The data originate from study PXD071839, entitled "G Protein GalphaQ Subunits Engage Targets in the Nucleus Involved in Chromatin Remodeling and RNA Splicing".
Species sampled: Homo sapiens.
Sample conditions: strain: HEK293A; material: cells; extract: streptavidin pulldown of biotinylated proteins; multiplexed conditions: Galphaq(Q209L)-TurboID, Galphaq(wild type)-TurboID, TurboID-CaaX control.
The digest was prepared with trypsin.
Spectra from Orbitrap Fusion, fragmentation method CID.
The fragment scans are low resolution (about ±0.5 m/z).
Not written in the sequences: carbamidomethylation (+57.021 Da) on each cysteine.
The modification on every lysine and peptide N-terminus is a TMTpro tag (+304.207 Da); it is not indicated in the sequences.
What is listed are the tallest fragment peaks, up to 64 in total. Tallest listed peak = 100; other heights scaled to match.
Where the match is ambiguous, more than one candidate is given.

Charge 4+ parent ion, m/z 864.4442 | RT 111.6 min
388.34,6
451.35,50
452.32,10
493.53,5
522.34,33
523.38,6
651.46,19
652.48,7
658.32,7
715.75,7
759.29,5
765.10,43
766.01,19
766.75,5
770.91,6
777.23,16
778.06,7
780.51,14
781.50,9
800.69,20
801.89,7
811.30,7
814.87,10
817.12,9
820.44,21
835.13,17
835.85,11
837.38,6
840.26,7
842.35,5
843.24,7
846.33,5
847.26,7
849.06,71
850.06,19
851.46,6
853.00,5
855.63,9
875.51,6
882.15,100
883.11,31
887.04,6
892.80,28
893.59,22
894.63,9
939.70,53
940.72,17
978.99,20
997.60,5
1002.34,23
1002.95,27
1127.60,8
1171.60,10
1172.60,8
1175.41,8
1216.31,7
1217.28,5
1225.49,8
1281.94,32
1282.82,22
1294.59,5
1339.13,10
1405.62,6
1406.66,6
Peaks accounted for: 451.35 -> y1 +K; 522.34 -> y2 +A; 651.46 -> y3 +E; 780.51 -> y4 +E; 893.59 -> y5 +L; 1171.60 -> b9; 765.10 -> b12^2 +EEV; 800.69 -> b13^2 +A; 882.15 -> b14^2 +Y; 939.70 -> b15^2 +D; 1225.49 -> b20^2; 1281.94 -> b21^2 +I; 997.60 -> b8-18; 978.99 -> b16-18^2; 1216.31 -> b20-18^2; 452.32 -> y1 13C; 523.38 -> y2 13C; 652.48 -> y3 13C; 781.50 -> y4 13C; 894.63 -> y5 13C; 1172.60 -> b9 13C
Peptide call: APEAAAAEREEVAYDPEDETILEEAK
Match confidence: 90%
Close rivals: nothing close
PTMs: only the fixed ones
Chemical formula: C137[13C]14H238N32[15N]4O55
Monoisotopic mass: 3453.7284 Da
Error: +5.6 ppm
Bond coverage: 11 of 25
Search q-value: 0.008
Protein: Death-inducer obliterator 1 (DIDO1, Q9BTC0)
Taxon: Homo sapiens
Order taken from the database: A1-R9, E10-V12, P16-T20